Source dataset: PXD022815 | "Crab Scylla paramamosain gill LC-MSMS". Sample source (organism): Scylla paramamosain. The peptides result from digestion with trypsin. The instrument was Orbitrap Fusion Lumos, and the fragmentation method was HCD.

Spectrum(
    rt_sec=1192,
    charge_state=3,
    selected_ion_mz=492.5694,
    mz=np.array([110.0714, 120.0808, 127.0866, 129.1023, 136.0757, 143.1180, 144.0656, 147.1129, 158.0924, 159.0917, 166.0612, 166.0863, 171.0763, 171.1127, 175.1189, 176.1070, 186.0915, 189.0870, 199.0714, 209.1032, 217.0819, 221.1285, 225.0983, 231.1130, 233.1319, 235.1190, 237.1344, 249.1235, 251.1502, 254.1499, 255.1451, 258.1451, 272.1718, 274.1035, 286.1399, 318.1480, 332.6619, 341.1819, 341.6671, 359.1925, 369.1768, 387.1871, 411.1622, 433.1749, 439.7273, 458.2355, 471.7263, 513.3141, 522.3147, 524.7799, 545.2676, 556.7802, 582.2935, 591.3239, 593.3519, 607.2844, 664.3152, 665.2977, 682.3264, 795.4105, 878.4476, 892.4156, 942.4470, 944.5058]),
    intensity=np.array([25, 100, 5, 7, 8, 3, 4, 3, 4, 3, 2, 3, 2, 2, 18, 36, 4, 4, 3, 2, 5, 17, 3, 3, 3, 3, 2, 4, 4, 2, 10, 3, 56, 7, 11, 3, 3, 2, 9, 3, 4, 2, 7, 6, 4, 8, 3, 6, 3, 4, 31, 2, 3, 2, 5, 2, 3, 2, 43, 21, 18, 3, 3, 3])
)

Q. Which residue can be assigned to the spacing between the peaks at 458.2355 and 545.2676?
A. Observed difference: 87.0321. Matching residue: serine (S). Residue mass: 87.0320.

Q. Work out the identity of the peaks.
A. 110.0714 immonium H | 120.0808 immonium F | 143.1180 GL-CO internal | 158.0924 y1-NH3 | 171.1127 GL internal | 175.1189 y1 | 189.0870 TD-CO internal | 199.0714 TD-H2O internal | 217.0819 TD internal | 221.1285 a2 | 225.0983 HS internal | 231.1130 b2-H2O | 249.1235 b2 | 251.1502 IH internal | 255.1451 y2-NH3 | 272.1718 y2 | 274.1035 TDG internal | 286.1399 DGL internal | 318.1480 GLM[+15.9949] internal | 332.6619 y6-H2O^2+ | 341.6671 y6^2+ | 387.1871 TDGL internal | 411.1622 HSGE internal | 433.1749 DGLM[+15.9949] internal | 439.7273 y8-CH4SO^2+ | 458.2355 y4 | 471.7263 y8^2+ | 524.7799 y10-CH4SO^2+ | 545.2676 y5 | 556.7802 y10^2+ | 664.3152 y6-H2O | 665.2977 y6-NH3 | 682.3264 y6 | 795.4105 y7 | 878.4476 y8-CH4SO | 942.4470 y8

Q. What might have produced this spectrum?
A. FTDGLM[+15.9949]IHSGEPR
Match probability: 99%

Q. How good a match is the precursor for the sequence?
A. We calculate m/z 492.5698, so the error is -0.7 ppm.

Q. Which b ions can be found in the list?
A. b2.

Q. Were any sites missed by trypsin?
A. It has none.

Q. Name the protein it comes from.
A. 40S ribosomal protein S3 (O3P69_017014, A0AAW0TU93), residues 152 to 164; the same sequence is also encoded elsewhere (other genes: 1).